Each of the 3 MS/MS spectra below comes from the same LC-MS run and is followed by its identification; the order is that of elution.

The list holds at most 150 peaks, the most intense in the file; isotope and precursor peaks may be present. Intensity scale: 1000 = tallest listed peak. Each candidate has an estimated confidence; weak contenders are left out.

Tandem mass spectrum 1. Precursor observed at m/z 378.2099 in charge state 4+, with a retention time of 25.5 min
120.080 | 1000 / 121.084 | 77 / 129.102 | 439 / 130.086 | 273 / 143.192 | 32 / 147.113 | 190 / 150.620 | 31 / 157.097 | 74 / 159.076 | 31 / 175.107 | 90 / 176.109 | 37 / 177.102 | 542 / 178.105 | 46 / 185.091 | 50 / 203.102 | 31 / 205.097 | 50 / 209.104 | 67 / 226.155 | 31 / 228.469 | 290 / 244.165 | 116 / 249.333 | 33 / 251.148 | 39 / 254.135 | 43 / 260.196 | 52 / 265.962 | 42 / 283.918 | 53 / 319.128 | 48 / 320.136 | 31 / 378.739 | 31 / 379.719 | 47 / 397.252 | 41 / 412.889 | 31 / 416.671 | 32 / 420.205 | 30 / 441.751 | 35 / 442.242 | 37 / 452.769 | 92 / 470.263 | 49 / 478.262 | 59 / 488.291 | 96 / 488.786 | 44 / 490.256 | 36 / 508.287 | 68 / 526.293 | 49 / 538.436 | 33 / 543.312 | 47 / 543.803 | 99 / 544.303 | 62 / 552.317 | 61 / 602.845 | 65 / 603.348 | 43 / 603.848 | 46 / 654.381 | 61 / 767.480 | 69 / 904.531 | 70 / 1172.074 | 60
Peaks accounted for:
immonium F	120.080
immonium F iso1	121.084
y1-18	129.102
y1-17	130.086
y1	147.113
int TT-28	175.107
a2	177.102
a2 iso1	178.105
int TT-18	185.091
int TT	203.102
b2	205.097
int AH	209.104
int HL	251.148
y2	260.196
y3	397.252
b8-17^2	420.205
y7^2	452.769
y8^2	488.291
y4-18	508.287
y4	526.293
y9-18^2	543.312
y9-17^2	543.803
y9-17^2 iso1	544.303
y9^2	552.317
y10^2	602.845
y10^2 iso1	603.348
y10^2 iso2	603.848
y5	654.381
y6	767.480
y7	904.531
Proposed peptide: GFTTQAHLKEHLK
Match probability: 0.99
Calculated mass: 1508.8100 Da; Measured neutral mass: 1508.810 Da

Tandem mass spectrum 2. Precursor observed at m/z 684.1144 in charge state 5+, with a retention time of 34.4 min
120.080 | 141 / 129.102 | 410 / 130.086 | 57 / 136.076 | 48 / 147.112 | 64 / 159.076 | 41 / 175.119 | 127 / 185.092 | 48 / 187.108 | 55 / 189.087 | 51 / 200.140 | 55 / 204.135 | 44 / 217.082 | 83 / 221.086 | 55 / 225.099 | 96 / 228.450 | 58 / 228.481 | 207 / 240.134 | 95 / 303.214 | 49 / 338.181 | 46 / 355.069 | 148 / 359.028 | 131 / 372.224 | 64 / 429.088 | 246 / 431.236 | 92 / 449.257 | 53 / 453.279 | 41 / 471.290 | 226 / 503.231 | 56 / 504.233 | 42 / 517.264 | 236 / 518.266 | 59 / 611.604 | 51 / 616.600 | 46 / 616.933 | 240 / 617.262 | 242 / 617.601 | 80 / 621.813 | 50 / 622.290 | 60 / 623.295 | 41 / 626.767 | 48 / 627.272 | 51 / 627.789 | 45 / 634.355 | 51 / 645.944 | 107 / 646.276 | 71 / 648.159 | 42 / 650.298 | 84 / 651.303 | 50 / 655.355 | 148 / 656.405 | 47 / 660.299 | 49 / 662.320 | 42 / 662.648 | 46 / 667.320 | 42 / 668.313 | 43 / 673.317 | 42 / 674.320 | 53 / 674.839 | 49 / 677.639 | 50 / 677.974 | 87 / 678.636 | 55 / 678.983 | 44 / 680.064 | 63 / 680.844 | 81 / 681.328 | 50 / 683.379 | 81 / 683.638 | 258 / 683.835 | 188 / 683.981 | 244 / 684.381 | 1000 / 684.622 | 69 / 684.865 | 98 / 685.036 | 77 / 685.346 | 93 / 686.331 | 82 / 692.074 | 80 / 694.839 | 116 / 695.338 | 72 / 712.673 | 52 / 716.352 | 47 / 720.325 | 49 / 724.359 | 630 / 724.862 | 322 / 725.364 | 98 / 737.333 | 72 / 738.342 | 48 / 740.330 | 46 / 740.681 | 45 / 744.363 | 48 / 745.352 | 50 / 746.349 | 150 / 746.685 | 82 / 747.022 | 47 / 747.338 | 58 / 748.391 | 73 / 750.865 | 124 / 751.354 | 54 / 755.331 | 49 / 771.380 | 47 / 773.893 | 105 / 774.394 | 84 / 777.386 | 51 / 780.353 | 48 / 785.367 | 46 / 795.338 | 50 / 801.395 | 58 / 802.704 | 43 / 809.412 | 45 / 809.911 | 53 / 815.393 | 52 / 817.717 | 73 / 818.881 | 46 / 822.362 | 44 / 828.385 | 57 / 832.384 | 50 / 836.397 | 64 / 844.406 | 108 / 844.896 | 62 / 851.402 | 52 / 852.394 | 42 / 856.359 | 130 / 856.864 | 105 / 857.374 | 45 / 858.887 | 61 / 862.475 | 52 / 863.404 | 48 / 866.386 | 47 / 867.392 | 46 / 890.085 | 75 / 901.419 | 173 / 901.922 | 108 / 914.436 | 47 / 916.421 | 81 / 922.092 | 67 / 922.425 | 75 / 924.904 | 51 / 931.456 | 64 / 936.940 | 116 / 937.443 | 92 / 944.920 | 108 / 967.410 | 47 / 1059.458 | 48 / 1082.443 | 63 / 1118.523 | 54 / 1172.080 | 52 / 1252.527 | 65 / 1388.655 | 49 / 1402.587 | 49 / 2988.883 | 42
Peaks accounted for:
immonium F	120.080
y1	175.119
b2	200.140
y2	303.214
y7^2	431.236
b5	503.231
y5	634.355
b6	650.298
b6 iso1	651.303
y17^3	674.320
y12-17^2	686.331
y12^2	694.839
y12^2 iso1	695.338
b7	737.333
b7 iso1	738.342
b14-18^2	740.330
y6	748.391
y14-17^2	818.881
b8	866.386
b8 iso1	867.392
b9	967.410
b10	1082.443
y19^2	1118.523
y12	1388.655
Proposed peptide: KAACEFSETDVTNTEHHQPSNNDLNTTEKR
Match probability: 0.99
Calculated mass: 3415.5335 Da; Measured neutral mass: 3415.536 Da

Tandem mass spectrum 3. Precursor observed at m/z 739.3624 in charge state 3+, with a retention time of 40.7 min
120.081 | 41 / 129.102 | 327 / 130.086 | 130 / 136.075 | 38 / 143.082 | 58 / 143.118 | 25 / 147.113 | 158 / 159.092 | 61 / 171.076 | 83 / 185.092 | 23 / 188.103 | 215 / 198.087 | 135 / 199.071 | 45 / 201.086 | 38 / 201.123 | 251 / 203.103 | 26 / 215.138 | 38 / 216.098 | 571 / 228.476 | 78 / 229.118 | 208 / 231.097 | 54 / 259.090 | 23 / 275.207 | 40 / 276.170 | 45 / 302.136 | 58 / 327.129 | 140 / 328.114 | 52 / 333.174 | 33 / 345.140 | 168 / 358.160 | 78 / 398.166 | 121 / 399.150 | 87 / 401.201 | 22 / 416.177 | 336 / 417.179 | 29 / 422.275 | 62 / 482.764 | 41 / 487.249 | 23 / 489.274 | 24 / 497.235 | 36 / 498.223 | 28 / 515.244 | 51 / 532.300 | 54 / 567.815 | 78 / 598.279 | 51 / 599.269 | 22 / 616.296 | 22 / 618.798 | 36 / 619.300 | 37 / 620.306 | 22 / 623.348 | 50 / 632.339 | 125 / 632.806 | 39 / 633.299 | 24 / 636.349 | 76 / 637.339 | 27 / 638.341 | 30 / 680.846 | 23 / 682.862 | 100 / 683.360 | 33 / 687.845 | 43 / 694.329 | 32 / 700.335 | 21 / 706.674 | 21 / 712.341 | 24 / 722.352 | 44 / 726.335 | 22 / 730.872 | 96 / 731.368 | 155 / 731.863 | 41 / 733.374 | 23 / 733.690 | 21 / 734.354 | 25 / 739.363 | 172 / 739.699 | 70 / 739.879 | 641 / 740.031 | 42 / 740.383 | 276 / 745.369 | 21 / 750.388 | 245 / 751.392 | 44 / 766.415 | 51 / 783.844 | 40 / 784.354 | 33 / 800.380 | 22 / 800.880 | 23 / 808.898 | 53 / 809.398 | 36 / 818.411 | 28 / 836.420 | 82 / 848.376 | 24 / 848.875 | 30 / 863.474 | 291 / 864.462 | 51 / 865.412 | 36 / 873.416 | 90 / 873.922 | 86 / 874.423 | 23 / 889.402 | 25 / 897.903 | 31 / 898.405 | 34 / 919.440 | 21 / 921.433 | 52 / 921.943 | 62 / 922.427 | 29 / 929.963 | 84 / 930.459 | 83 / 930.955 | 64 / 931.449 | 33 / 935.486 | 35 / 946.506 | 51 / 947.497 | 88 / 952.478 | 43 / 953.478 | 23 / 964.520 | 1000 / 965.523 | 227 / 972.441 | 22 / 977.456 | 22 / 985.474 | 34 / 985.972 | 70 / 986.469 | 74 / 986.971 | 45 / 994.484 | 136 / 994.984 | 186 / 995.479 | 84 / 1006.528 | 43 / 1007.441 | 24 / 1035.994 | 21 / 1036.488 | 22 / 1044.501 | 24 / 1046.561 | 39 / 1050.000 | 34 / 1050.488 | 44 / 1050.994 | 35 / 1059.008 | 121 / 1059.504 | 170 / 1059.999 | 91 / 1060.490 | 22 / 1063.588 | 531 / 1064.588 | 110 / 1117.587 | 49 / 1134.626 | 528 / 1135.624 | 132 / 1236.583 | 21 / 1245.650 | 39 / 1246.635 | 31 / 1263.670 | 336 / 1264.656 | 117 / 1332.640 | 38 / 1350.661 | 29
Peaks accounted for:
immonium F	120.081
y1-18	129.102
y1-17	130.086
y1	147.113
immonium W	159.092
a2	201.123
b2	229.118
y2	275.207
b3	358.160
y3	422.275
y14^3	620.306
parent-17^3	733.690
parent^3	739.363
parent^3 iso1	739.699
parent^3 iso2	740.031
y6	766.415
y12-17^2	800.380
y12-17^2 iso1	800.880
y12^2	808.898
y12^2 iso1	809.398
y13^2	873.416
y13^2 iso1	873.922
y13^2 iso2	874.423
b14^2	897.903
b14^2 iso1	898.405
y14^2	929.963
y14^2 iso1	930.459
y14^2 iso2	930.955
y14^2 iso3	931.449
y7	952.478
y7 iso1	953.478
y15-18^2	985.474
y15-17^2	985.972
y15-17^2 iso1	986.469
y15-17^2 iso2	986.971
y15^2	994.484
y15^2 iso1	994.984
y15^2 iso2	995.479
y16-18^2	1050.000
y16-17^2	1050.488
y16-17^2 iso1	1050.994
y16^2	1059.008
y16^2 iso1	1059.504
y16^2 iso2	1059.999
Proposed peptide: VEELEQERNHWQSEFKK
Match probability: 0.99
Calculated mass: 2215.0658 Da; Measured neutral mass: 2215.065 Da
Probable co-eluting peptide: NTEAVTLNFRGEK [z=2] - b2 216.098, y3 333.174, b3 345.140, b4 416.177, y4 489.274, b5 515.244, b6 616.296, y5 636.349, y6 750.388, y7 863.474, y8 964.520, y9 1063.588, y10 1134.626, y11 1263.670

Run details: The sample comes from Homo sapiens. Pull-down of endogenously NeonGreen-tagged DNA polymerase theta (Polθ) from nuclear extracts of HEK-293T knock-in cells to identify its binding partners, compared with the same beads incubated in extracts of untagged parental HEK cells. The study addresses how Polθ repairs DNA double-strand breaks in mitosis and interacts with homologous recombination proteins; three independent experiments were analysed. Experimental condition: strain: HEK-293T; material: nuclear extract; extract: mNeonGreen-Trap immunoprecipitation. Cleavage enzyme: trypsin. MS2 spectra: HCD, acquired on Orbitrap Exploris 480.